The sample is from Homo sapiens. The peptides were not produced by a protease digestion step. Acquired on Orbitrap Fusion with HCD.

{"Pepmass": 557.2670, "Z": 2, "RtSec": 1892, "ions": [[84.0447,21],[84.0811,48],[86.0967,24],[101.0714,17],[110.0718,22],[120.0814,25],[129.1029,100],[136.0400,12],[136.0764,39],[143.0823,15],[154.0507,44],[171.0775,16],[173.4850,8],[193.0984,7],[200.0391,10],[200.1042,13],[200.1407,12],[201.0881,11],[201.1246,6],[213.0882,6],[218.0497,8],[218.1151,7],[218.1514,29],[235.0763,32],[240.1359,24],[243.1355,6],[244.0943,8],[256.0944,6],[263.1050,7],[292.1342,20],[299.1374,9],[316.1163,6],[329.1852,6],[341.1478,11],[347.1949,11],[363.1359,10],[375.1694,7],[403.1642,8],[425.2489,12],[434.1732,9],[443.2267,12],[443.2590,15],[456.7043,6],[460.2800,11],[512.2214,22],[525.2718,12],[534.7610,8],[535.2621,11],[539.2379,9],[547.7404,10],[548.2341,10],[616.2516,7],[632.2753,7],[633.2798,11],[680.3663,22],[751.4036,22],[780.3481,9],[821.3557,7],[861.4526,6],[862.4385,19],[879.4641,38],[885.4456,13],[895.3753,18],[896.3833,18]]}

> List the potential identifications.
SM[Oxidation]QAGYLEKA (99%)

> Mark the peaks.
ion	m/z
y2	218.1514
y3	347.1949
y4	460.2800
y6	680.3663
y7	751.4036
y8	879.4641
b2	235.0763
b3	363.1359
b4	434.1732
b8	896.3833
y2-H2O	200.1407
y2-NH3	201.1246
y3-H2O	329.1852
y8-H2O	861.4526
y8-NH3	862.4385
b2-CH4SO	171.0775
b3-CH4SO	299.1374
prec-CH4SO++	525.2718
immonium E-H2O	84.0447
immonium K-NH3	84.0811
immonium L/I	86.0967
immonium Q	101.0714
immonium Y	136.0764

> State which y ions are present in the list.
y2, y3, y4, y6, y7 and y8.

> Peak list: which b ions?
b2, b3, b4 and b8.